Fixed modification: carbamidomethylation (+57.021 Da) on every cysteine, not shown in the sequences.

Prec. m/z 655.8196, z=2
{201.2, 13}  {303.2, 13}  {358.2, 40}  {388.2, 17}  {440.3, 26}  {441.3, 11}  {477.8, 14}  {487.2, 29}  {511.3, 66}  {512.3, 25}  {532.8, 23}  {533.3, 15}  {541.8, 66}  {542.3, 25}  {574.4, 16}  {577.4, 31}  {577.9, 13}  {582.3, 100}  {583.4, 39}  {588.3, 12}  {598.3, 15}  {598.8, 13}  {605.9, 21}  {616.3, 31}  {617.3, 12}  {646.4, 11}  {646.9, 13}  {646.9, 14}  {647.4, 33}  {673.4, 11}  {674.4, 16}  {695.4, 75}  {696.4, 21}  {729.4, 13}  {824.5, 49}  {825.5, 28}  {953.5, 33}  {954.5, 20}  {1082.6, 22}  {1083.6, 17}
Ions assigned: y2 +QR at 303.2, y3 +H at 440.3, y4 +A at 511.3, y5 +A at 582.3, y6 +L at 695.4, y7 +E at 824.5, y8 +E at 953.5, y9 +E at 1082.6, y9++ at 541.8, b3 +DIE at 358.2, b4 +E at 487.2, b5 +E at 616.3, b6 +L at 729.4, y9-H2O++ at 532.8, a2 at 201.2, a5 at 588.3, y10++ or b5-H2O at 598.3, parent-H2O++ at 646.9, y3 M+1 at 441.3, y4 M+1 at 512.3, y5 M+1 at 583.4, b5 M+1 at 617.3, y6 M+1 at 696.4, y7 M+1 at 825.5, y8 M+1 at 954.5, y9 M+1 at 1083.6
Likeliest peptide: DIEEELAAHQR (99%)
Modified residues: none
Calculated monoisotopic mass: 1309.6262 Da
Explained intensity: 77%
Bond coverage: 8 of 10
Protein match: Reticulon-like protein 2 (RTN2, Q12443)
Position in protein: 320-330
Organism: Saccharomyces cerevisiae
Residues the ladder does not order: D1-I2, Q10-R11

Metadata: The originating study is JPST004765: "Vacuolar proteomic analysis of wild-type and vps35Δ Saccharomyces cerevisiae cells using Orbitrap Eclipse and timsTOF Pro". The material is from Saccharomyces cerevisiae. Experimental condition: strain: BY4741; material: isolated vacuoles; genotype: vps35 deletion; time: stationary phase. Enzyme used for proteolysis: trypsin. MS2 resolution: low (0.5 m/z tolerance).